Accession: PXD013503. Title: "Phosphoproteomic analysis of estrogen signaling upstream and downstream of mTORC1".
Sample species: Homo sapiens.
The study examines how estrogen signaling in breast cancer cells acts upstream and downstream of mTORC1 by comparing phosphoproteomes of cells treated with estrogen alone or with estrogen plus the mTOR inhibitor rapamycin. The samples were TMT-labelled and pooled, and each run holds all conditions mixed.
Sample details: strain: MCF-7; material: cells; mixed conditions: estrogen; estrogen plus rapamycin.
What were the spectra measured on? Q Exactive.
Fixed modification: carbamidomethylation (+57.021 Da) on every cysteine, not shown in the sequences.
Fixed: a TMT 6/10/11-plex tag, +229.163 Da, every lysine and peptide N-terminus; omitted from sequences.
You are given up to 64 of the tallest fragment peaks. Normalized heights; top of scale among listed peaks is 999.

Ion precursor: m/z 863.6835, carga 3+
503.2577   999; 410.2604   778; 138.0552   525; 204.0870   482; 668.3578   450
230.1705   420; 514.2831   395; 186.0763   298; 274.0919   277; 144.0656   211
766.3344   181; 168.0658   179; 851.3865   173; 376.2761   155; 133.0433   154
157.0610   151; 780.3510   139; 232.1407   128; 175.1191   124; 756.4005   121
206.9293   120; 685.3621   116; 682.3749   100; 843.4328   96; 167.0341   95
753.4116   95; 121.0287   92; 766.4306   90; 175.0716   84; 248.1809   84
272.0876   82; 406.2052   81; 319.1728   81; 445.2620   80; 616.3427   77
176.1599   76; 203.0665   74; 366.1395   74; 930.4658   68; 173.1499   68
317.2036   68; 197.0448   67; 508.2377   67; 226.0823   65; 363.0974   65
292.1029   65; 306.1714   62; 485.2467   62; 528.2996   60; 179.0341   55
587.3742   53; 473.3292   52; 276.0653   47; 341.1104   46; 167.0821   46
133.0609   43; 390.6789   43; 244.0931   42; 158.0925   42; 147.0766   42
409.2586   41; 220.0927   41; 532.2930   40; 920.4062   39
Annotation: {"133.0433": "C(cam) immonium", "158.0925": "y1-NH3", "175.1191": "y1", "230.1705": "cleaved tag", "232.1407": "y2", "317.2036": "b1", "319.1728": "y3", "363.0974": "internal-SDC", "406.2052": "y4", "445.2620": "b2", "485.2467": "y5-H2O", "503.2577": "y5", "514.2831": "b3-H3PO4", "616.3427": "y6", "682.3749": "b5-H3PO4", "685.3621": "y7-H3PO4", "753.4116": "b6-H3PO4", "756.4005": "y8-H3PO4", "780.3510": "b5", "843.4328": "y9-H3PO4", "851.3865": "b6", "920.4062": "b7-H2O", "930.4658": "y10-H3PO4"}
Hits:
1. SQS[Phospho]PAASDCSSSSSSAS[Phospho]LPSSGR [95%]
Modified residues: phosphorylation on S3 and phosphorylation on S17; Calculated monoisotopic mass: 2588.0302 Da; Share of listed intensity explained: 40%; Bonds covered: 10 of 22; Protein: BAG family molecular chaperone regulator 3 (BAG3, O95817); Location: 171-193; Order not shown by the fragments: S3-A5, S7-S17